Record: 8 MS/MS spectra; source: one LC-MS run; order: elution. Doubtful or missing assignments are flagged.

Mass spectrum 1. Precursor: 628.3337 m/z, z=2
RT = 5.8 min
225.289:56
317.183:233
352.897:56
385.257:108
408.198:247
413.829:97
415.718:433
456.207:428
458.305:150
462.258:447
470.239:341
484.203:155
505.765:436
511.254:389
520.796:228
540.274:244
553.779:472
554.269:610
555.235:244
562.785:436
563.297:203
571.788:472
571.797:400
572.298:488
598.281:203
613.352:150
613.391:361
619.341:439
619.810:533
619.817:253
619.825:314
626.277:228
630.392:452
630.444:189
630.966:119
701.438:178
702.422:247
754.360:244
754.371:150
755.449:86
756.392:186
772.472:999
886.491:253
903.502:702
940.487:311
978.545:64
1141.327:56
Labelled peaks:
mz,ion
317.183,y3
385.257,internal AKGK
456.207,a5
470.239,b10^2
484.203,b5
505.765,b11^2
520.796,y10^2
553.779,b12-18^2
554.269,b12-17^2
555.235,b6
562.785,b12^2
598.281,a7
619.817,p-17^2
626.277,b7
630.392,y6
701.438,y7
754.371,b8
755.449,y8-17
772.472,y8
886.491,y9-17
903.502,y9
Best match: AGSHMAAKGKANL
How sure: firm, 99%

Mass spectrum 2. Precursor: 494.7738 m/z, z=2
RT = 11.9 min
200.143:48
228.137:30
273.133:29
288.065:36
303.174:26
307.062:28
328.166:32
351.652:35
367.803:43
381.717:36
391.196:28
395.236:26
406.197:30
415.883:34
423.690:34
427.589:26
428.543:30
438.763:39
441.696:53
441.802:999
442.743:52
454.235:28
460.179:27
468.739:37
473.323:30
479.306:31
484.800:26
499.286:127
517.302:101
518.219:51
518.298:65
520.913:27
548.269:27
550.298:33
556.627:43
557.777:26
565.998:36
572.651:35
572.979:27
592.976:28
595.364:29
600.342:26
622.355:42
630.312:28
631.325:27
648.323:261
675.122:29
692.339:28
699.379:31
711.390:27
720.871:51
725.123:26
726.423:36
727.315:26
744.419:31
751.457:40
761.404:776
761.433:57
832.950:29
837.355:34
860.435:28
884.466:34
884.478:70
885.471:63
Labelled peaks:
mz,ion
200.143,a2
228.137,b2
630.312,y6-18
648.323,y6
726.423,b7-18
744.419,b7
761.404,y7
Best match: NILTKSSPE
How sure: fair, 80%

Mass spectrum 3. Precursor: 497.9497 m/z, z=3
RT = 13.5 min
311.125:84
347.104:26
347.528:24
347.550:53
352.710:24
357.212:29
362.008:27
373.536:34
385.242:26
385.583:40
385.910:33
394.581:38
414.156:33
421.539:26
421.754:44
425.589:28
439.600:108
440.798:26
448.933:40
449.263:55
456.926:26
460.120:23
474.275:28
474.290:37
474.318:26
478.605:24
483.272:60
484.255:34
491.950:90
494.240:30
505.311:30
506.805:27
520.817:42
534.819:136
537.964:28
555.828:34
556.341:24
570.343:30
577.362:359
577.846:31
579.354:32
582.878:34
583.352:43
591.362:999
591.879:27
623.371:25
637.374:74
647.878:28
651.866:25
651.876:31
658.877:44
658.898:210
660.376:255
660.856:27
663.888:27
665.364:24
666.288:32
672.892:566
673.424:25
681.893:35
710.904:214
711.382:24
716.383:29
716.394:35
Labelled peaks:
mz,ion
311.125,y2
491.950,p-18^3
534.819,b9^2
591.362,b10^2
651.866,y10-17^2
660.376,y10^2
663.888,b11-18^2
672.892,b11^2
710.904,y11^2
Best match: ATEKRVRNLLYE
How sure: good, 90%

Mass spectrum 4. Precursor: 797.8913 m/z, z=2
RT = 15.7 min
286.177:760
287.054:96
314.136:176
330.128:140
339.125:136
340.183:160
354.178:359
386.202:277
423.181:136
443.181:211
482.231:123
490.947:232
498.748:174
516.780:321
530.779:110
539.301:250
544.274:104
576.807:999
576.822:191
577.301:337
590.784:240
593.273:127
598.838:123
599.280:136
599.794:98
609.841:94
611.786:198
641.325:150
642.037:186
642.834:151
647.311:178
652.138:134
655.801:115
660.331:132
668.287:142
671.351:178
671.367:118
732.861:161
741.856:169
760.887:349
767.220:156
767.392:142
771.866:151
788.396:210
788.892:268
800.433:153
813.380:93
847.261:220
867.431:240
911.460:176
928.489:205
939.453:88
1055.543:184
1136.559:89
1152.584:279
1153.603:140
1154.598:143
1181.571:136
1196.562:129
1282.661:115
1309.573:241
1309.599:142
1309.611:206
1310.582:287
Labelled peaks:
mz,ion
286.177,y3
314.136,b3
330.128,internal AEE
354.178,internal PQQ
386.202,internal KQE
443.181,b4
576.807,y10^2
590.784,b10^2
641.325,y11^2
668.287,b6
671.367,y6
732.861,y13-17^2
788.892,p-18^2
1055.543,y9
1152.584,y10
1309.599,b11
Best match: [+42.0106]-AAEEPQQQKQEPLG
How sure: firm, 99%

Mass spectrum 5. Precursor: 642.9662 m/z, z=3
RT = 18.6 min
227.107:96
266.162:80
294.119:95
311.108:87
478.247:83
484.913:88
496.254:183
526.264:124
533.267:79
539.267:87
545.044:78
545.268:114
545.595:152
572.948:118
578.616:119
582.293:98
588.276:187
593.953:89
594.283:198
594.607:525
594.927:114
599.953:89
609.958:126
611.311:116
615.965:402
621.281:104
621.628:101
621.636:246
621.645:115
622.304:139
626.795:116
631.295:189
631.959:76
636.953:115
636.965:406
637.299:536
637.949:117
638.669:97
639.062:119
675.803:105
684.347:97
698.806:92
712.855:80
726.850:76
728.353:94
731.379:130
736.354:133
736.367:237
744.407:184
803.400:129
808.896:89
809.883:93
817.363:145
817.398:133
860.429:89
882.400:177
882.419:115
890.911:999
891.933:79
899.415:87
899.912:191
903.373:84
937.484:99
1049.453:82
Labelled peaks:
mz,ion
478.247,b4-18
496.254,b4
599.953,y14^3
621.281,internal DWRY
621.636,p-64^3
636.965,p-18^3
637.299,p-17^3
726.850,b12-18^2
817.398,b13^2
860.429,b8-18
882.400,b14-17^2
890.911,b14^2
899.415,y14^2
1049.453,y7
Best match: ETHKPLGDWRYSYM[+15.9949]Q
How sure: good, 90%

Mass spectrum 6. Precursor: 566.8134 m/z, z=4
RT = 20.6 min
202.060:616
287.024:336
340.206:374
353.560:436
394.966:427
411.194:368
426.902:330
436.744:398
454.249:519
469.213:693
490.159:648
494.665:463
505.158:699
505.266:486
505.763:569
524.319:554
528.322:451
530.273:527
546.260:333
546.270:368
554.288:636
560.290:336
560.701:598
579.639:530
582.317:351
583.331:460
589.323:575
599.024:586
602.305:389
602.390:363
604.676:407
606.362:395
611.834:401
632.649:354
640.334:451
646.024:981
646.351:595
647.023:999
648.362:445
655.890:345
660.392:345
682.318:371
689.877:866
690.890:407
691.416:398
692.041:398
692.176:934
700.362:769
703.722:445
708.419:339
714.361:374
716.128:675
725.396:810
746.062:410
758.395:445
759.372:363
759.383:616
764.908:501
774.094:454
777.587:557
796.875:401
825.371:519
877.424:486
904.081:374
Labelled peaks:
mz,ion
436.744,y7^2
505.266,y8^2
583.331,y16^3
640.334,y11^2
646.024,y18^3
689.877,y12^2
725.396,y13^2
759.383,y6
Best match: GTAVTSAKVAVNGVHLHYQRVG
How sure: good, 90%

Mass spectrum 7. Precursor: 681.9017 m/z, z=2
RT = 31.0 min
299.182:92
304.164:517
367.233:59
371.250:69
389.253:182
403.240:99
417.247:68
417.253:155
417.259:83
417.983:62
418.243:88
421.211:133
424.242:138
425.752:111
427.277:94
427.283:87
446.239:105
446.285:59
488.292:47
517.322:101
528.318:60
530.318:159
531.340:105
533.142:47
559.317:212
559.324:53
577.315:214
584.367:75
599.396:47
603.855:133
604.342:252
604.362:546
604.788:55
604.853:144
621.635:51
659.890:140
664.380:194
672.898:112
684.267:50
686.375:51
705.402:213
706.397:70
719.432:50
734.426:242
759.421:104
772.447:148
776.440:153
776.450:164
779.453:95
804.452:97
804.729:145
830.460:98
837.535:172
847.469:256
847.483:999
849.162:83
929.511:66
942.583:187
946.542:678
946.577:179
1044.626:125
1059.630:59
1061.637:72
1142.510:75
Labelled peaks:
mz,ion
304.164,b3
389.253,a4
417.247,b4
421.211,y4
424.242,y8^2
427.277,internal AAKR
530.318,y10^2
577.315,y5
603.855,y11^2
672.898,p-18^2
705.402,y6
759.421,y7-17
776.440,y7
830.460,y8-17
847.483,y8
929.511,y9-17
942.583,b9
946.542,y9
1059.630,y10
Best match: GVFIVAAKRTPFG
How sure: firm, 99%

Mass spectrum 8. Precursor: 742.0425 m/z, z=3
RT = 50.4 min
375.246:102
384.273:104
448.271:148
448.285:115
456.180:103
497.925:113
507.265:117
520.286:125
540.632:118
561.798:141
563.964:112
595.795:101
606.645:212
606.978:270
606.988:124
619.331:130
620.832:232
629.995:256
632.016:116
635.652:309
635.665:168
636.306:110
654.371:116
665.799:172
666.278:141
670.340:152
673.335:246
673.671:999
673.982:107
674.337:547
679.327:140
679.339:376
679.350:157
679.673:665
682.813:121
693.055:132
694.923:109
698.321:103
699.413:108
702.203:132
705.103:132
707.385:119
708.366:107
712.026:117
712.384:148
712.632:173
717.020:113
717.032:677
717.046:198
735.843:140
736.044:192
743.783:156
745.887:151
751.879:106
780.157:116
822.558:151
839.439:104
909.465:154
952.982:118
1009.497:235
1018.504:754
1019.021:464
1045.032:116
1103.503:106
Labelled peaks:
mz,ion
520.286,y5
619.331,b11^2
665.799,y12^2
736.044,p-18^3
909.465,b16^2
952.982,b17^2
1009.497,b18-18^2
1018.504,b18^2
Best match: HAGRLLVFPMDGSHWLSMLG
How sure: good, 90%

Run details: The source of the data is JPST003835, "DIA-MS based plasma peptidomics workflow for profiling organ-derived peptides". Material from Mus musculus was analysed. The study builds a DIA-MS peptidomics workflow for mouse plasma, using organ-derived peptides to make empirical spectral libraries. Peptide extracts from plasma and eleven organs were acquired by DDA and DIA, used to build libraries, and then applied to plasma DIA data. The sample: material: liver; extract: endogenous peptide extract. No protease was used to prepare these peptides. Spectrometer: timsTOF HT.